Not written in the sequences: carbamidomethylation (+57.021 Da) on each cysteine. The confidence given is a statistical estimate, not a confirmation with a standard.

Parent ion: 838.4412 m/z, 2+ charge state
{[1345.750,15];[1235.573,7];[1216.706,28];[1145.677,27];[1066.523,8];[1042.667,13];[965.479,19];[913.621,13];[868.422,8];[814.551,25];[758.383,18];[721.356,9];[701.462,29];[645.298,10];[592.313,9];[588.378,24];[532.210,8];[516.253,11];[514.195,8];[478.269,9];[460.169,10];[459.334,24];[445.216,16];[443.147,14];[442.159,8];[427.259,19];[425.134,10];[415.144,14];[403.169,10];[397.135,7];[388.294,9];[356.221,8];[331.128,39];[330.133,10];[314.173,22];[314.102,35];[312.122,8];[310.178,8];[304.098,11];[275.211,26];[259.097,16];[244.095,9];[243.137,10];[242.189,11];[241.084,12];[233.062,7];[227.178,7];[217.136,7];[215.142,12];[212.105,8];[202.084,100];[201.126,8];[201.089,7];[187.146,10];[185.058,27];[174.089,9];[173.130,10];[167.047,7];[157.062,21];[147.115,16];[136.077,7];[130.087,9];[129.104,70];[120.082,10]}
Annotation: no ion series assigned
Peptide: no confident match

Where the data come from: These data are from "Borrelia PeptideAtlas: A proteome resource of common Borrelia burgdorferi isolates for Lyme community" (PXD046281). organism=Borreliella burgdorferi. Experimental condition: strain: B31; time: stationary phase; method: Q Exactive.